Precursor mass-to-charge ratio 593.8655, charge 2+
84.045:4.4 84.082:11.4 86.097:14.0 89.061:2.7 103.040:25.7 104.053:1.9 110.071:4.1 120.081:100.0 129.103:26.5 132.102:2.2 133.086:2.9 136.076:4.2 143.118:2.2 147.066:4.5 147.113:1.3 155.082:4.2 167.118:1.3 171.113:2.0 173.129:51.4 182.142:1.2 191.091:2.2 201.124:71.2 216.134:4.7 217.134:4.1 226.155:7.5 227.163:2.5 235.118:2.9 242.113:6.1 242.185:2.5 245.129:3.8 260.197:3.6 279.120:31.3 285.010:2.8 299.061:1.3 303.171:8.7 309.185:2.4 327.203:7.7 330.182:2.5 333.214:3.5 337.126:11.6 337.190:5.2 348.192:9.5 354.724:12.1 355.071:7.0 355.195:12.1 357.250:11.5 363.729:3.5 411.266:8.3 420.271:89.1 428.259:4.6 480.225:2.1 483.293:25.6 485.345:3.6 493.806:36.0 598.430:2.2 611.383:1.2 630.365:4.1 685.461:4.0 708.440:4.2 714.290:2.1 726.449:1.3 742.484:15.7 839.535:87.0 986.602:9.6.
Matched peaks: y1 +L = 132.102; y2 +K = 260.197; y3 +P = 357.250; y4 +K = 485.345; y5 +L = 598.430; y6 +S = 685.461; y7 +G = 742.484; y8 +P = 839.535; y8++ = 420.271; y9 +F = 986.602; y9++ = 493.806; b2 +SL = 201.124; b3 +F = 348.192; y2-H2O = 242.185; y8-H2O++ = 411.266; b3-H2O = 330.182; a2 = 173.129; int(PG) = 155.082; int(FP-CO) = 217.134; int(KP) = 226.155; int(PGS) = 242.113; int(FP) = 245.129; int(PGSL) = 355.195; int(PGSLK) = 483.293; Imm-K-NH3 = 84.082; Imm-L/I = 86.097; Imm-F = 120.081
Peptide call: SLFPGSLKPKL
ID confidence: secure
Modified residues: none | Calculated mass: 1185.7121 Da | Mass error: +3.6 ppm | Source protein: Ribosomal protein S6 kinase delta-1 (RPS6KC1, Q96S38) | Location: 224-234 | Protein's organism: Homo sapiens | Neutral mass: 1185.716 Da | Residues the ladder does not order: S1-L2

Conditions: The sample originates from Homo sapiens. Experimental condition: material: glioblastoma cell line cells. Fragmentation method: HCD.